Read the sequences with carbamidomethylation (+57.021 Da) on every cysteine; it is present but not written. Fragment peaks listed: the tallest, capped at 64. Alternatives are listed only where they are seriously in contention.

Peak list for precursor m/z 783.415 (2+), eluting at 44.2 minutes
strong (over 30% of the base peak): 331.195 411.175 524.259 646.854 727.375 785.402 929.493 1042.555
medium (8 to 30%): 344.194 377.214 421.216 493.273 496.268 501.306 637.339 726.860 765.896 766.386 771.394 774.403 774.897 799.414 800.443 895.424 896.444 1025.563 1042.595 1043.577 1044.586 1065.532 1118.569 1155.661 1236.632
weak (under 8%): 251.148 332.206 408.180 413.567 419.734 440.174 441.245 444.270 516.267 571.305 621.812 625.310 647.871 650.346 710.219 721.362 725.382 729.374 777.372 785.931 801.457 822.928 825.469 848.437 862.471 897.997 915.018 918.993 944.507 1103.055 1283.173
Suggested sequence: LCHILEEVAGISPK (secure, 99%)
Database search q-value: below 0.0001; Residues the ladder does not order: V8-A9, S12-K14
Peak annotations: 646.854: y12^2, 411.175: b3, 524.259: b4, 929.493: y9, 331.195: y3, 496.268: a4, 637.339: b5, 1065.532: b9, 1042.595: y10, 501.306: y5, 800.443: y8, 1155.661: y11, 774.897: prec-NH3^2, 895.424: b7, 493.273: int. HILE, 766.386: b6, 774.403: prec-H2O^2, 1025.563: y10-NH3, 726.860: y13^2, 444.270: y4, 251.148: int. HI

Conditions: Enzyme: trypsin. The instrument used was timsTOF Pro.